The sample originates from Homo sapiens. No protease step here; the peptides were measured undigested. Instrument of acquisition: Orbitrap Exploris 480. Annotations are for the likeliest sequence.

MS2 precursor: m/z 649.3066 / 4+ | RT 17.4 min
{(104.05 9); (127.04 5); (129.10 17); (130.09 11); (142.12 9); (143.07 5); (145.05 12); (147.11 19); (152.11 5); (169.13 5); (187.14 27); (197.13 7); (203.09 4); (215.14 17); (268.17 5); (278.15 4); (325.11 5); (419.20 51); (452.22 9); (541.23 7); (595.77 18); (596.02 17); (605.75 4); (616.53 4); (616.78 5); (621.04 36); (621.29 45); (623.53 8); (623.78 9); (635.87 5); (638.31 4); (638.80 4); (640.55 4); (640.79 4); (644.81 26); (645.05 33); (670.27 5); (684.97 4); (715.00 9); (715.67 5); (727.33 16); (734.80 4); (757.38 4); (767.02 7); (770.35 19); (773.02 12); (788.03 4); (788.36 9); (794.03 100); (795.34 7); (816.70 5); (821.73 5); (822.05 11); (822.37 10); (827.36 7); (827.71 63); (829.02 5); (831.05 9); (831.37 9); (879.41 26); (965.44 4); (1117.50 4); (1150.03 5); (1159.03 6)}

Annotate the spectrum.
y1 (147.11) | y2 (278.15) | y4 (452.22) | y7^2 (419.20) | y9^2 (541.23) | y10^2 (605.75) | y11^2 (670.27) | y12^2 (734.80) | y18^3 (727.33) | y19^3 (770.35) | y20^3 (794.03) | y20^4 (595.77) | y21^3 (827.71) | y21^4 (621.04) | b2 (215.14) | b13^2 (757.38) | b15^2 (879.41) | b18^3 (715.00) | b20^2 (1159.03) | b20^3 (773.02) | b21^3 (816.70) | y1-18 (129.10) | y1-17 (130.09) | b2-18 (197.13) | b3-18 (268.17) | b20-18^2 (1150.03) | a2 (187.14) | p-18^4 (644.81) | p-17^4 (645.05) | imm M (104.05) | y20^4+i (596.02) | y21^4+i (621.29)

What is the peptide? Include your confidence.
{"LTAEKRLEGQEEEEDNRDSSMK": "99%"}